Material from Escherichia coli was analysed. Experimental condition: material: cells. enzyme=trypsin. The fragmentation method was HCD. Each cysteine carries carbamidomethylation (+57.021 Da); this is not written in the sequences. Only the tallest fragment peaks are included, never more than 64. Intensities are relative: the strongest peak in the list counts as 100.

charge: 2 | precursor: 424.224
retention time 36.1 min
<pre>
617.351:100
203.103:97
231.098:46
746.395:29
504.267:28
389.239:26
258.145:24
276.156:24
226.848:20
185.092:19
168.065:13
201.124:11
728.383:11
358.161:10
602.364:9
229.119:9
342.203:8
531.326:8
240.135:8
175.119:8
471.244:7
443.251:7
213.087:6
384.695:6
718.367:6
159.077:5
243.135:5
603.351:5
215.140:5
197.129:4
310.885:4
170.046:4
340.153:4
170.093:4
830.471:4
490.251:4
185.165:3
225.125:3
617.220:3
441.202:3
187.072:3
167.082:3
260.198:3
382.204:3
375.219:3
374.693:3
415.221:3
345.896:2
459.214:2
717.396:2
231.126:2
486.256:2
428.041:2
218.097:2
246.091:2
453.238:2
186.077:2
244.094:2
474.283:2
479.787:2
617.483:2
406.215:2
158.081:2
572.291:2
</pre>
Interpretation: TELDIEK
Chance of being right: 99%
PTMs: none
Molecular formula: C36H62N8O15
Calculated mass: 846.4335 Da
Share of listed intensity explained: 71%
Bond coverage: 5 of 6
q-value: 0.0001
Protein match: Protein GrpE (grpE, Q7ABI1)
Taxon: Escherichia coli
Matched peaks:
<pre>
617.351:100 "y5"
203.103:97 "a2"
231.098:46 "b2"
746.395:29 "y6"
504.267:28 "y4"
389.239:26 "y3"
258.145:24 "y2-H2O"
276.156:24 "y2"
226.848:20 "unassigned"
185.092:19 "unassigned"
168.065:13 "unassigned"
201.124:11 "int LD-CO"
728.383:11 "y6-H2O"
358.161:10 "int ELD"
602.364:9 "unassigned"
229.119:9 "int LD"
342.203:8 "int LDI"
531.326:8 "unassigned"
240.135:8 "unassigned"
175.119:8 "unassigned"
471.244:7 "int ELDI"
443.251:7 "unassigned"
213.087:6 "b2-H2O"
384.695:6 "unassigned"
718.367:6 "unassigned"
159.077:5 "unassigned"
243.135:5 "int EL"
603.351:5 "unassigned"
215.140:5 "int EL-CO"
197.129:4 "unassigned"
310.885:4 "unassigned"
170.046:4 "unassigned"
340.153:4 "int ELD-H2O"
170.093:4 "unassigned"
830.471:4 "unassigned"
490.251:4 "unassigned"
185.165:3 "unassigned"
225.125:3 "int EL-H2O"
617.220:3 "unassigned"
441.202:3 "b4-H2O"
187.072:3 "unassigned"
167.082:3 "unassigned"
260.198:3 "unassigned"
382.204:3 "unassigned"
375.219:3 "unassigned"
374.693:3 "unassigned"
415.221:3 "parent-H2O^2"
345.896:2 "unassigned"
459.214:2 "b4"
717.396:2 "unassigned"
231.126:2 "unassigned"
486.256:2 "y4-H2O"
428.041:2 "unassigned"
218.097:2 "unassigned"
246.091:2 "unassigned"
453.238:2 "unassigned"
186.077:2 "unassigned"
244.094:2 "unassigned"
474.283:2 "unassigned"
479.787:2 "unassigned"
617.483:2 "unassigned"
406.215:2 "unassigned"
158.081:2 "unassigned"
572.291:2 "b5"
</pre>